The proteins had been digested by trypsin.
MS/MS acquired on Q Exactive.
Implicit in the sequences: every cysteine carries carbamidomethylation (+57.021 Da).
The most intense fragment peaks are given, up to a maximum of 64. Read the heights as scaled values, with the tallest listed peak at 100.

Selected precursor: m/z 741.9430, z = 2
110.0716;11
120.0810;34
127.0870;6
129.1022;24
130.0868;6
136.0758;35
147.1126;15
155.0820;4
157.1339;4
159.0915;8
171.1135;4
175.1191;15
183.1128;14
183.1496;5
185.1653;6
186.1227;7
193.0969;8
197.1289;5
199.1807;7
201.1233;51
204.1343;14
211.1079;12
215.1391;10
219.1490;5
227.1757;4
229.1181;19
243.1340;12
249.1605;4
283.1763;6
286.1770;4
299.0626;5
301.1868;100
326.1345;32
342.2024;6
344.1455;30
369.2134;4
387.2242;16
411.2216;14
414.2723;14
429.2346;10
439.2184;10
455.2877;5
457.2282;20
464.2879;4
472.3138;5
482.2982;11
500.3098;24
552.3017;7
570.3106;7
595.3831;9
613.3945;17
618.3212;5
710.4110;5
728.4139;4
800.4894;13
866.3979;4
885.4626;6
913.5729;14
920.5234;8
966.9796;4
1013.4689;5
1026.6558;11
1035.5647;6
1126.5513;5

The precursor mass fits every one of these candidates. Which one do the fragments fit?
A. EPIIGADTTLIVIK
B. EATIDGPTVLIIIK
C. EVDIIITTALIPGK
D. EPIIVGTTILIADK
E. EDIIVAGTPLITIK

Option C, EVDIIITTALIPGK. Matched b and y ions stand at 1 for A, 1 for B, 11 for C, 2 for D and 3 for E.

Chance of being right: 0.99
Identified fragments: 127.0870 (int. PG-CO), 129.1022 (y1-H2O), 130.0868 (y1-NH3), 147.1126 (y1), 155.0820 (int. PG), 186.1227 (y2-H2O), 197.1289 (int. IT-H2O), 199.1807 (int. II-CO), 201.1233 (a2), 204.1343 (y2), 211.1079 (b2-H2O), 215.1391 (int. IT), 227.1757 (int. II), 229.1181 (b2), 283.1763 (y3-H2O), 286.1770 (int. TAL), 301.1868 (y3), 326.1345 (b3-H2O), 342.2024 (int. DII), 344.1455 (b3), 387.2242 (int. ITTA), 414.2723 (y4), 429.2346 (a4), 439.2184 (b4-H2O), 455.2877 (int. DIII), 457.2282 (b4), 552.3017 (b5-H2O), 570.3106 (b5), 800.4894 (y8), 913.5729 (y9), 1026.6558 (y10)